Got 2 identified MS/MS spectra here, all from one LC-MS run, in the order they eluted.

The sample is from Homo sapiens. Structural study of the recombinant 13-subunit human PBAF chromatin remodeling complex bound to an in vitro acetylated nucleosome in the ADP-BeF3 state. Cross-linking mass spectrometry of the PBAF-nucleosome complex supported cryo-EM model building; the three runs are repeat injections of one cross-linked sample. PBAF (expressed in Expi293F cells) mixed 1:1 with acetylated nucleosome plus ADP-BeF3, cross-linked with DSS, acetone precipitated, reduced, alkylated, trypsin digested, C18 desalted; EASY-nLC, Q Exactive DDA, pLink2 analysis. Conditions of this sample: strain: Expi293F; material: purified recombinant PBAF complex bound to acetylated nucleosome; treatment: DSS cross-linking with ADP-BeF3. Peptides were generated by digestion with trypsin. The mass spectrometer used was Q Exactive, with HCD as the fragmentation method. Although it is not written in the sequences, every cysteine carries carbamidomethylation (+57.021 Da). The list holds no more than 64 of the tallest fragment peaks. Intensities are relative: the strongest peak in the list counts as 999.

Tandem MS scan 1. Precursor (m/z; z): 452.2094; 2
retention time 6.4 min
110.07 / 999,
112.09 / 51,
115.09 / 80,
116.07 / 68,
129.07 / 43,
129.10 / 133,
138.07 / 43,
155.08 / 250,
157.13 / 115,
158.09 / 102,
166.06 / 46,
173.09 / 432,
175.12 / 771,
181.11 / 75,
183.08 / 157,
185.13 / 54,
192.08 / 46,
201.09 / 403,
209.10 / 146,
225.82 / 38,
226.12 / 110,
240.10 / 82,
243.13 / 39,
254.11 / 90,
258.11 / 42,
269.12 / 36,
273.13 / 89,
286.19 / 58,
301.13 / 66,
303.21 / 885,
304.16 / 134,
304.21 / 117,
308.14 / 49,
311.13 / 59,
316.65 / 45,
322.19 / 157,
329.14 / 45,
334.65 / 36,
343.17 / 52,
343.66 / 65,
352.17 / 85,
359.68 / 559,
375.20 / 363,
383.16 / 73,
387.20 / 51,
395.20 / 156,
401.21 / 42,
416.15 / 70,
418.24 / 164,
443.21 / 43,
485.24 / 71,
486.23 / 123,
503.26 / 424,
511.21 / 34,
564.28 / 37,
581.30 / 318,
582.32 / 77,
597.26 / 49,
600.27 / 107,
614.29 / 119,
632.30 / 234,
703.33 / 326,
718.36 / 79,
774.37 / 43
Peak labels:
mz,ion
175.12,y1 +R
304.16,y2 +E
375.20,y3 +A
503.26,y4 +Q
632.30,y5 +E
316.65,y5^2+
703.33,y6 +A
352.17,y6^2+
774.37,y7 +A
201.09,b2 +EA
158.09,y1-17
485.24,y4-18
486.23,y4-17
243.13,y4-18^2+
614.29,y5-18
308.14,y5-17^2+
343.17,y6-18^2+
183.08,b2-18
254.11,b3-18
383.16,b4-18
511.21,b5-18
173.09,a2
443.21,parent-18^2+
240.10,int. EQ-18
258.11,int. EQ
311.13,int. AEQ-18
329.14,int. AEQ
112.09,immonium R-17
Top hit: EAAEQAER
ID confidence: 99%
Elemental formula: C35H58N12O16; Precursor error: -5.7 ppm; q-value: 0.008; Protein match: SWI/SNF-related matrix-associated actin-dependent regulator of chromatin subfamily E member 1 (SMARCE1, Q969G3)

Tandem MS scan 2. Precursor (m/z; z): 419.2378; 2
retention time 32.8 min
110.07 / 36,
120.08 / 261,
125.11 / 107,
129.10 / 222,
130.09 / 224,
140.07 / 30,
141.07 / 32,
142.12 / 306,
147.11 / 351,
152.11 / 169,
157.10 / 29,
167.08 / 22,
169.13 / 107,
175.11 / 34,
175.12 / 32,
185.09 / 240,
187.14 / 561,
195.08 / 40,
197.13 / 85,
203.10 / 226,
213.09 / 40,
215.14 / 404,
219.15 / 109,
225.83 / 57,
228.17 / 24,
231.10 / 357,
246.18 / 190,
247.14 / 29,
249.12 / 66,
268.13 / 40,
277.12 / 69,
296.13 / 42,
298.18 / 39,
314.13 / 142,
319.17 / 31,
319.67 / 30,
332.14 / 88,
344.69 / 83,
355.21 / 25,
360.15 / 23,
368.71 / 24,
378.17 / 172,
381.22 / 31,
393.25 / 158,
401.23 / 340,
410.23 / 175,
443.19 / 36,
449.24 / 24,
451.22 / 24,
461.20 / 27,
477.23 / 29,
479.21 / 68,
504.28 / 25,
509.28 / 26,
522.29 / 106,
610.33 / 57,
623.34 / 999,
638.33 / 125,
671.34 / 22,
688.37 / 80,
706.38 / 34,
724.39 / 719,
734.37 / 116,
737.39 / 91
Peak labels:
mz,ion
147.11,y1 +K
246.18,y2 +V
393.25,y3 +F
522.29,y4 +E
623.34,y5 +T
724.39,y6 +T
215.14,b2 +LT
129.10,y1-18
130.09,y1-17
228.17,y2-18
504.28,y4-18
706.38,y6-18
197.13,b2-18
298.18,b3-18
187.14,a2
410.23,parent-18^2+
175.11,int. TT-28
185.09,int. TT-18
203.10,int. TT
213.09,int. TE-18
219.15,int. FV-28
231.10,int. TE
247.14,int. FV
249.12,int. EF-28
277.12,int. EF
314.13,int. TTE-18
332.14,int. TTE
360.15,int. TEF-18
378.17,int. TEF
477.23,int. TEFV
479.21,int. TTEF
120.08,immonium F
Top hit: LTTEFVK
ID confidence: 98%
Elemental formula: C39H64N8O12; Precursor error: -4.0 ppm; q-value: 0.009; Protein match: Mannosyl-oligosaccharide glucosidase (MOGS, Q13724)